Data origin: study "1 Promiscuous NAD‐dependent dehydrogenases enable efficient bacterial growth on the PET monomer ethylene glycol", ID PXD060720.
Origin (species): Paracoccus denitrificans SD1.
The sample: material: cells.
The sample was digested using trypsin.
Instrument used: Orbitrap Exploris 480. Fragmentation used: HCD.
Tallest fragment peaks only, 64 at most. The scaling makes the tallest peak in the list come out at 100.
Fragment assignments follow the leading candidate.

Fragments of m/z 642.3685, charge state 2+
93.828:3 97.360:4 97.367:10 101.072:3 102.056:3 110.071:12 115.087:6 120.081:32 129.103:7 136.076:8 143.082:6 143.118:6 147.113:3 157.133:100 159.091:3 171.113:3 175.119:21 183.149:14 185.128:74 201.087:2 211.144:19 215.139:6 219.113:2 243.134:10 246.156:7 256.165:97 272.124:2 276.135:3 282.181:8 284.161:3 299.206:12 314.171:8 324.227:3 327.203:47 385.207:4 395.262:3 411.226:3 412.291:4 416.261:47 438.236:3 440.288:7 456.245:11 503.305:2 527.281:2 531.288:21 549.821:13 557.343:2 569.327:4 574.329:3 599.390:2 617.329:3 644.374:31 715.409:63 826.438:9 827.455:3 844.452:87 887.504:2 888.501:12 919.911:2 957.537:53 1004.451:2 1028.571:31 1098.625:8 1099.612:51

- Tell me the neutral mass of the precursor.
  The expression (m/z − 1.00728) × 2 evaluates to 1282.722 Da.

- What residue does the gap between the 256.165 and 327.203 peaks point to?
  That is a gap of 71.038, so it matches alanine (A) (residue mass 71.037).

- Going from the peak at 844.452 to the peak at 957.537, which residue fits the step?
  The peaks are 113.085 apart, matching leucine or isoleucine (L/I) with residue mass 113.084.

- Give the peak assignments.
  {"102.056": "immonium E", "115.087": "internal-AA-CO", "143.082": "internal-AA", "143.118": "internal-GL-CO", "157.133": "a2", "171.113": "internal-GL", "175.119": "y1", "185.128": "b2", "201.087": "internal-EA", "215.139": "internal-LE-CO", "243.134": "internal-LE", "246.156": "y2", "256.165": "b3", "299.206": "a4", "314.171": "internal-ALE", "327.203": "b4", "385.207": "internal-AALE", "412.291": "a5", "416.261": "y4", "440.288": "b5", "531.288": "y5", "569.327": "b6", "644.374": "y6", "715.409": "y7", "826.438": "y8-H2O", "844.452": "y8", "957.537": "y9", "1028.571": "y10", "1099.612": "y11"}

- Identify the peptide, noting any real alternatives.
  AIAALEALDGLAR
Estimated probability: 0.99